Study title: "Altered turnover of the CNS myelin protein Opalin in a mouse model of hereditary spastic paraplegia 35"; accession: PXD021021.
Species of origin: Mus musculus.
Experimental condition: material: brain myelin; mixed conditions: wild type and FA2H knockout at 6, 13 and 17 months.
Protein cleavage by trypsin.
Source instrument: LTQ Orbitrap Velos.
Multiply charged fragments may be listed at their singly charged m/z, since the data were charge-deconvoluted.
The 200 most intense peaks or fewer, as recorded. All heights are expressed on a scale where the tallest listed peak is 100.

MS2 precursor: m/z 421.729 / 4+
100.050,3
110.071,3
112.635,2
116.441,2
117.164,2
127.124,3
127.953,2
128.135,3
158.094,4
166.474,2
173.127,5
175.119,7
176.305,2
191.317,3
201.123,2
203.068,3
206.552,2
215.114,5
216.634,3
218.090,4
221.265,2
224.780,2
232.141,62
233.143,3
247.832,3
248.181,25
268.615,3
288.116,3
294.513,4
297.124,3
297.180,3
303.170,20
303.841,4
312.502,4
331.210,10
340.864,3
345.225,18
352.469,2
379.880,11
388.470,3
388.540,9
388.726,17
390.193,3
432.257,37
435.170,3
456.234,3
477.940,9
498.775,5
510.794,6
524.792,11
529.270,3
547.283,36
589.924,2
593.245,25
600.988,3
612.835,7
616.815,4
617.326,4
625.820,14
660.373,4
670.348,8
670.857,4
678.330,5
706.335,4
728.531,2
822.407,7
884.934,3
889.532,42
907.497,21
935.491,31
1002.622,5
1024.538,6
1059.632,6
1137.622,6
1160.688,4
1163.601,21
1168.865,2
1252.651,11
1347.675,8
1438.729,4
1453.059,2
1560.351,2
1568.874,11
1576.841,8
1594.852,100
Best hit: DRIVSPDLQLDASVR - 25%; or anything else - 75%
What each peak is: 127.124 -> tag reporter; 128.135 -> tag reporter; 158.094 -> y1-NH3; 175.119 -> y1; 216.634 -> y4 2+; 432.257 -> y4; 529.270 -> y5-H2O; 547.283 -> y5; 660.373 -> y6; 1024.538 -> b9; 1137.622 -> b10; 1252.651 -> b11; 1568.874 -> y14